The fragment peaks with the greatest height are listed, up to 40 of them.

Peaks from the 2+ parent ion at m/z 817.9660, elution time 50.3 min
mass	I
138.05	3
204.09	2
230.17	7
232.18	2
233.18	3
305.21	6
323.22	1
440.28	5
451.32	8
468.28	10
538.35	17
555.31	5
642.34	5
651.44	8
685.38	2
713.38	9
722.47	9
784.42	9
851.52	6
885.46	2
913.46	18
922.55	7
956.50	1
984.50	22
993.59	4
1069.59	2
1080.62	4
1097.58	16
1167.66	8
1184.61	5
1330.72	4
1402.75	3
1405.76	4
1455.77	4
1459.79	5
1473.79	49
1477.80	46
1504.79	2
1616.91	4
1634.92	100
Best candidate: [TMTpro]-YSSAAEAISK[TMTpro]
Conf.: confident, 99%
Chemical formula: C60[13C]14H121N13[15N]4O23
Mass error: +0.1 ppm
Share of listed intensity explained: 68%
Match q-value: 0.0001
Source protein: Carbonic anhydrase 1 (Ca1, B0BNN3)
Measured neutral mass: 1633.917 Da
Residues whose order the peaks leave open: none
Peaks accounted for: precursor 1634.92, b(7) 984.50, b(6) 913.46, y(2) 538.35, b(8) 1097.58, b(1) 468.28, b(5) 784.42, y(4) 722.47, b(4) 713.38, y(9) 1167.66, y(1) 451.32, y(3) 651.44, y(6) 922.55, y(5) 851.52, whole tag 305.21, b(9) 1184.61, b(3) 642.34, a(1) 440.28, b(2) 555.31, y(7) 993.59, y(8) 1080.62, a(4) 685.38, a(6) 885.46, a(8) 1069.59, a(7) 956.50

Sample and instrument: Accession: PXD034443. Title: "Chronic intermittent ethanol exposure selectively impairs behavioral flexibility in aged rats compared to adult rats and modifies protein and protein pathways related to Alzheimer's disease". organism=Rattus norvegicus. Recorded for this sample: material: hippocampus; time: aged (70 weeks old at start); tmt mix: ethanol gavage and water gavage rats; fraction: 3. enzyme=trypsin. Instrument = Q Exactive HF.